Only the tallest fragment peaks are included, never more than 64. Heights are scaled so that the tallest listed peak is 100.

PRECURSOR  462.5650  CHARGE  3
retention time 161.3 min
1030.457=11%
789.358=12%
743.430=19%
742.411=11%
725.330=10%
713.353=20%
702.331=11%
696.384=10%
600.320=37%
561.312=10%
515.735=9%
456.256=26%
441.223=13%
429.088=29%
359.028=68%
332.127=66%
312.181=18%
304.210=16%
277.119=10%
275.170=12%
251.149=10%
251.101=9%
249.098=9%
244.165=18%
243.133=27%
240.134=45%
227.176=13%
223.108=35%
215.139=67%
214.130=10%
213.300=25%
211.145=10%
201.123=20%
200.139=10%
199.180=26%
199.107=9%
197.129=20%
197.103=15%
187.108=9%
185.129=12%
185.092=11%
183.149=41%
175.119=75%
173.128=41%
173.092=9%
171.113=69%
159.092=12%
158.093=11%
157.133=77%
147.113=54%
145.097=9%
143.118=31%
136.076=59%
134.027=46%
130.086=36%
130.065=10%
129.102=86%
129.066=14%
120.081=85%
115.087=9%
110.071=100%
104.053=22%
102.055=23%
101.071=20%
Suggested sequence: IEISGPSNFEHR (99%)
Elemental formula: C60H92N18O20
Mass error: -0.3 ppm
Share of listed intensity explained: 26%
Bond coverage: 7 of 11
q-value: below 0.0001
What each peak is: 102.055 is Imm-E; 110.071 is Imm-H; 120.081 is Imm-F; 158.093 is y1-NH3; 175.119 is y1; 215.139 is a2; 243.133 is b2; 312.181 is y2; 441.223 is y3; 515.735 is y9^2; 702.331 is y5; 789.358 is y6; 1030.457 is y9

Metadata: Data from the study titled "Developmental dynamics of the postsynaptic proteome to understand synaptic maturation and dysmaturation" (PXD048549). The study covers Callithrix jacchus and Mus musculus. Recorded for this sample: health: normal; time: adult; extract: postsynaptic density fraction. The sample was digested using trypsin. Instrument = Q Exactive HF-X; fragmentation = HCD.